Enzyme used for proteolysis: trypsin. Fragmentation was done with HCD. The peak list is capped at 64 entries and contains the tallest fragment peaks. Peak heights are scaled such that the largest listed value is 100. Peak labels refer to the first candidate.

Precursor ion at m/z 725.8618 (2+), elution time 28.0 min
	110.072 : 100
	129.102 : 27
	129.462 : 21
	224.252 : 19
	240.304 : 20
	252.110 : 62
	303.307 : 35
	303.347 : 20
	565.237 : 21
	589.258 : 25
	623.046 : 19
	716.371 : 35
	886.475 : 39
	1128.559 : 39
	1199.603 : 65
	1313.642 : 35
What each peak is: y6 716.371, y8 886.475, y10 1128.559, y11 1199.603, y12 1313.642, b2 252.110, b5 565.237, imm(H) 110.072
Call: HNANQAVVQEANR [fairly high]
Modifications: none | Theoretical neutral mass: 1449.7073 Da | Matched intensity: 68% | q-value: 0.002 | Observed mass: 1449.709 Da | Stretches of unproven order: N4-Q5, A6-V7, V8-R13